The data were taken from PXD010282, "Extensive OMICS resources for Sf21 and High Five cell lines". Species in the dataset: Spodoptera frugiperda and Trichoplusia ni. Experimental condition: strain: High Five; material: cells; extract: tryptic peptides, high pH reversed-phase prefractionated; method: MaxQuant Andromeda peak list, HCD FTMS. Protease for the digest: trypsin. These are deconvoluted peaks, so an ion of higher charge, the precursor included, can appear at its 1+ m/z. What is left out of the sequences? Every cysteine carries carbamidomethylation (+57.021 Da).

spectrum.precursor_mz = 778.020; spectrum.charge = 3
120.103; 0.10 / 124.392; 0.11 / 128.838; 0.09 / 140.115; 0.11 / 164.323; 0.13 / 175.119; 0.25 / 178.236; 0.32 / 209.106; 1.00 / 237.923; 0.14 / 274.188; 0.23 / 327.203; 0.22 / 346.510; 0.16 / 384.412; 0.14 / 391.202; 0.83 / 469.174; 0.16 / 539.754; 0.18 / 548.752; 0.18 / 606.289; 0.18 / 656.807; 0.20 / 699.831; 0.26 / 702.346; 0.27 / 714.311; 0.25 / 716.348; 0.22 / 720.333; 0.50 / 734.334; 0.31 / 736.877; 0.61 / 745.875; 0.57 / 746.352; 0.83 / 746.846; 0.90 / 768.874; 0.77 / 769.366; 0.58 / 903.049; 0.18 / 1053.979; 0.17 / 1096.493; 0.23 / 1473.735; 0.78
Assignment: AHLDRAEESSTDNSVNNTPM[+15.9949]K [90%]
Elemental formula: C92H150N30O39S | Calculated monoisotopic mass: 2331.0397 Da | Share of listed intensity explained: 29% | Cleavages seen: 5 of 20 | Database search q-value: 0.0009 | Protein's organism: Trichoplusia ni | Measured neutral mass: 2331.038 Da | Order not shown by the fragments: A1-H2, L3-S10, T11-V15, N17-T18, P19-K21
Peak assignments: 209.106 [b2], 327.203 [y3-CH4SO], 391.202 [y3], 539.754 [b10-H2O++], 548.752 [b10++], 606.289 [y5], 720.333 [y6], 1053.979 [y19-NH3++], 1096.493 [b10]